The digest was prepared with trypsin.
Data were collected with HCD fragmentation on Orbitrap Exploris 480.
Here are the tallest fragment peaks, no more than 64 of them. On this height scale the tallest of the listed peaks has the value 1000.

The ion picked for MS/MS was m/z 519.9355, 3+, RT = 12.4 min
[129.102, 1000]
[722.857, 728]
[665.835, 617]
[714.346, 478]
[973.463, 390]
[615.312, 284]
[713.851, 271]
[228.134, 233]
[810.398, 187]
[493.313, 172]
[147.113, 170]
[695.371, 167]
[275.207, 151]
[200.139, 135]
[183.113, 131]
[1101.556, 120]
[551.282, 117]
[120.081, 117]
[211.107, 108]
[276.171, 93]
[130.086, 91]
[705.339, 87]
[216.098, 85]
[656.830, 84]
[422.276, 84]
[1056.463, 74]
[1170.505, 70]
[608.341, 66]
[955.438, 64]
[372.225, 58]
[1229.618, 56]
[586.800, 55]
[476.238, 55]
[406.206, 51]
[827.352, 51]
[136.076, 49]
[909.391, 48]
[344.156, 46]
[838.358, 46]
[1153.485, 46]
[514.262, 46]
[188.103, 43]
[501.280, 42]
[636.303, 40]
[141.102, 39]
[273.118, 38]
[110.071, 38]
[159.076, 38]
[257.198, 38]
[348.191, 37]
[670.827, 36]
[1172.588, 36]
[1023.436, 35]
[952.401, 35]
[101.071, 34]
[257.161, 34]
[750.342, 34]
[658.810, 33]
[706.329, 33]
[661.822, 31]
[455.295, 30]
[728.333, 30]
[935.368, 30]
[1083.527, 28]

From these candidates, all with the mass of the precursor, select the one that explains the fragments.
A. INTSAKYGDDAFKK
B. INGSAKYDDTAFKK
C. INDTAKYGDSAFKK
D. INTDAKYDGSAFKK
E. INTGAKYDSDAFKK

E
Totals of matched b and y ions: 10 for A, 7 for B, 9 for C, 9 for D and 18 for E.

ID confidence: 99%
Peaks accounted for:
129.102,y1-H2O
722.857,y13(2+)
665.835,y12(2+)
714.346,y13-NH3(2+)
973.463,y8
615.312,y11(2+)
713.851,y13-H2O(2+)
228.134,b2
810.398,y7
493.313,y4
147.113,y1
695.371,y6
275.207,y2
200.139,a2
1101.556,y9
551.282,y9(2+)
120.081,immonium F
211.107,b2-NH3
276.171,int(FK)
130.086,y1-NH3
216.098,int(NT)
656.830,y12-H2O(2+)
422.276,y3
608.341,y5
1229.618,y11
586.800,y10(2+)
136.076,immonium Y
344.156,int(NTGA)
514.262,parent-NH3(3+)
188.103,int(NT-CO)
273.118,int(NTG)
159.076,int(TG)
257.198,y2-H2O
348.191,y6(2+)
1172.588,y10
257.161,int(GAK)